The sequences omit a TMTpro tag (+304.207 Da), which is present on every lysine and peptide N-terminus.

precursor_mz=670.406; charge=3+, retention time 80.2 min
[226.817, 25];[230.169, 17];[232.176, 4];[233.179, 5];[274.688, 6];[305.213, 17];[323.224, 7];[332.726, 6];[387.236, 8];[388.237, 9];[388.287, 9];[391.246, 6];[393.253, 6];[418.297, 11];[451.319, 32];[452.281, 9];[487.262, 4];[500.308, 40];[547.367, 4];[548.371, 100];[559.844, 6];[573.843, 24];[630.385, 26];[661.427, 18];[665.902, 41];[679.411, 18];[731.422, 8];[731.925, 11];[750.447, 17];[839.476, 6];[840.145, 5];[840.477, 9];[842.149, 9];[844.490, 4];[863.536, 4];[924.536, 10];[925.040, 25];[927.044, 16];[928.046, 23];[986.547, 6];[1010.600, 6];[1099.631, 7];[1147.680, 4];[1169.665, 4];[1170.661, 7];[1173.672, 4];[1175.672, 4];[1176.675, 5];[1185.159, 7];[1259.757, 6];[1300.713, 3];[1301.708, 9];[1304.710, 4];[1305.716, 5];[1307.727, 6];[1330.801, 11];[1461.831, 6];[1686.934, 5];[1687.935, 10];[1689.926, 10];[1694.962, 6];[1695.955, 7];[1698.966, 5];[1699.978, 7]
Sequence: FKDFIAMPK - near certain
Calculated monoisotopic mass: 2008.2001 Da; Matched intensity: 50%; Bond coverage: 7 of 8; Residues the ladder does not order: K2-D3
Interpreted peaks:
y1: 451.319
y2: 548.371
y2^2: 274.688
y3: 679.411
y4: 750.447
y5: 863.536
y6: 1010.600
b1: 452.281
b3^2: 500.308
b4^2: 573.843
b5: 1259.757
b5^2: 630.385
b6: 1330.801
b6^2: 665.902
b7: 1461.831
b7^2: 731.422
tag ion: 305.213
b7^2 M+1: 731.925

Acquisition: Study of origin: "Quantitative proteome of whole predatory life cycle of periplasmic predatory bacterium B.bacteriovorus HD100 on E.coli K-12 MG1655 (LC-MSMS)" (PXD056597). Sample from Bdellovibrio bacteriovorus HD100. Sample conditions: strain: HD100 and K-12 MG1655; material: cell pellet; genotype: wild type; medium: Ca/HEPES buffer. Enzyme: trypsin. Note that the instrument was Orbitrap Fusion Lumos.